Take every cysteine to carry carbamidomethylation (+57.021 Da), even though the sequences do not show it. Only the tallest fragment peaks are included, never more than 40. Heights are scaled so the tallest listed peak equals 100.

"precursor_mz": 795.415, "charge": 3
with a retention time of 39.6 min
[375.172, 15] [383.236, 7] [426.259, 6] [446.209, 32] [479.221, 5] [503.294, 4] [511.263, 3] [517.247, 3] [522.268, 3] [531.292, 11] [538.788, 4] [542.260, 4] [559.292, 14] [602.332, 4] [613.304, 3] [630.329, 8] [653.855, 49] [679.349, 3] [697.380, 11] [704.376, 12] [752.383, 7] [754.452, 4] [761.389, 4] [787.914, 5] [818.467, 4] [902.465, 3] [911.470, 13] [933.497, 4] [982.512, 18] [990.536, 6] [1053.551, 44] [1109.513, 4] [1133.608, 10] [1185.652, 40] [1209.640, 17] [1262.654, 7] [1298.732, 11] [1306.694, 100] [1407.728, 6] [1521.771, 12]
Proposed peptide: SLSLYDIANTPGVAADVGHINTR
Confidence: 90%
Runners-up: none close
Modifications: none; Elemental formula: C103H166N30O35; Share of listed intensity explained: 60%; Bonds covered: 9 of 22; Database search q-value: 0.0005; Neutral mass: 2383.223 Da; Stretches of unproven order: S1-A8, G12-V13, D16-V17, G18-H19, I20-R23
Interpreted peaks: b4-H2O (383.236); y4 (503.294); y13^2 (653.855); y6 (697.380); y14^2 (704.376); y15-H2O^2 (752.383); y15^2 (761.389); y16-H2O^2 (787.914); y18-NH3^2 (902.465); y8 (911.470); y9 (982.512); y10 (1053.551); y12 (1209.640); y13 (1306.694); y14 (1407.728); y15 (1521.771)

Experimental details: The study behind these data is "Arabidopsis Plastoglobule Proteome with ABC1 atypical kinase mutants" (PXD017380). Source organism: Arabidopsis thaliana. The sample: strain: Col-0; time: 2.5 weeks growth; medium: soil, 16 hour photoperiod. The proteins had been digested by trypsin. The instrument used was Q Exactive.